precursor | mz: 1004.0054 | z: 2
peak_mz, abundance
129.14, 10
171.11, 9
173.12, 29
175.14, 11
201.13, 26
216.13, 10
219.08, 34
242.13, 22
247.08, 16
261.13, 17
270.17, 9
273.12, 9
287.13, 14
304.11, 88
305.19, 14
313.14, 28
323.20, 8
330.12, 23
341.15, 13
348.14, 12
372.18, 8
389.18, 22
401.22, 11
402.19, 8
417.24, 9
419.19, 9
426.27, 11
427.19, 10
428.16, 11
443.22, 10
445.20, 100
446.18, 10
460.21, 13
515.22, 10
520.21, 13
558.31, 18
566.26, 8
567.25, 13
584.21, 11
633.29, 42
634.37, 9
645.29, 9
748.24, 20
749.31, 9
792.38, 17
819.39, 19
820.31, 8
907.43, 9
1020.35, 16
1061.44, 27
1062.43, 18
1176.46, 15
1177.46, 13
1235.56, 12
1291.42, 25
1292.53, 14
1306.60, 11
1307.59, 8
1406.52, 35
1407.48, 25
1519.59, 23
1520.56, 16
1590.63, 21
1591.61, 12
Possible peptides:
  TVEANSVASQLDFSLPSKN (confidence 99%)
Modified residues: none
Formula: C86H139N23O32
Calculated monoisotopic mass: 2005.9956 Da
Error: +0.3 ppm
Explained intensity: 32%
Cleavages seen: 14 of 18
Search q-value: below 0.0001
From protein: NAD(P)H-quinone oxidoreductase subunit 2 (ndhB, Q111U1)
Protein positions: 508-526
Order not fixed by the main ion series: T1-V2, S6-V7, S9-Q10, K18-N19
Peak assignments: 261.13: y2 +KN | 348.14: y3 +S | 445.20: y4 +P | 558.31: y5 +L | 645.29: y6 +S | 792.38: y7 +F | 907.43: y8 +D | 1020.35: y9 +L | 1235.56: y11 +SQ | 1306.60: y12 +A | 201.13: b2 +TV | 330.12: b3 +E | 401.22: b4 +A | 515.22: b5 +N | 428.16: y4-NH3 | 584.21: b6-H2O | 173.12: a2 | 446.18: y4 iso1 | 1307.59: y12 iso1

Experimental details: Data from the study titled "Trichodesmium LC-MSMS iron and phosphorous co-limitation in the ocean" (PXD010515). The material is from Trichodesmium erythraeum IMS101. Sample conditions: strain: IMS101. Cleavage enzyme: trypsin. Instrument: Orbitrap Fusion. Fragment masses are of low resolution, good to about 0.5 m/z.